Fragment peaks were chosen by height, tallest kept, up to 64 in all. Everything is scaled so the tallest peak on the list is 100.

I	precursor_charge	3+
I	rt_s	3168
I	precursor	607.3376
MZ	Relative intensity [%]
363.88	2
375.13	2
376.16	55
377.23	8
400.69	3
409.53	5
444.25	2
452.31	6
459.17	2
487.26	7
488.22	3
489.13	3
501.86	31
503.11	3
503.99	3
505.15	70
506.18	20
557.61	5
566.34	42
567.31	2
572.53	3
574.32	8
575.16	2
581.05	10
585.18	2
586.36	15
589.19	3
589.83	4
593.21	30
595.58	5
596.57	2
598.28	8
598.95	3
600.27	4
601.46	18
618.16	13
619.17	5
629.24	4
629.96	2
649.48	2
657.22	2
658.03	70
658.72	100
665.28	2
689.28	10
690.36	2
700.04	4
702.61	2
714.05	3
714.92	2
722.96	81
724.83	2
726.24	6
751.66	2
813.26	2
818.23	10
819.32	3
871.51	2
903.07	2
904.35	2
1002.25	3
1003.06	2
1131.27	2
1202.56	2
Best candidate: [TMT6plex]-C[Carbamidomethyl]IASNQVEALEK[TMT6plex] - secure
Chemical formula: C72[13C]8H136N18[15N]2O25S; Calculated monoisotopic mass: 1818.9915 Da; Protein match: Leucine-rich PPR motif-containing protein, mitochondrial (Lrpprc, Q6PB66); Species: Mus musculus; Precursor neutral mass: 1818.991 Da; Residues whose order the peaks leave open: C1-I2, S4-Q6
Matched peaks:
* 376.16 = y1
* 377.23 = y1 13C
* 452.31 = b6^2
* 459.17 = y6^2
* 487.26 = y2-H2O
* 501.86 = b7^2
* 503.11 = b2
* 505.15 = y2
* 506.18 = y2 13C
* 566.34 = b8^2
* 574.32 = b3
* 575.16 = b3 13C
* 593.21 = b9-H2O^2 or b9-NH3^2
* 600.27 = y3-H2O
* 618.16 = y3
* 619.17 = y3 13C
* 658.72 = b10^2
* 689.28 = y4
* 690.36 = y4 13C
* 722.96 = b11^2
* 818.23 = y5
* 819.32 = y5 13C
* 1002.25 = b7
* 1003.06 = b7 13C
* 1202.56 = b9

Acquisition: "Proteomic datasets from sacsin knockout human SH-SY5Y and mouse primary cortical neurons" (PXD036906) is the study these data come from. The sample was sourced from Mus musculus. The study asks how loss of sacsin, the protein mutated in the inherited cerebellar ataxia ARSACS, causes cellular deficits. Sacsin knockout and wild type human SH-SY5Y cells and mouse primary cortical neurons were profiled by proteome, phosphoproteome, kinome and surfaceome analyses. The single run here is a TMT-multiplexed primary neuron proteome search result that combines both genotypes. Protein digestion was performed with trypsin. Peptides were fragmented with CID. Expect fragment mass errors of up to 0.5 m/z.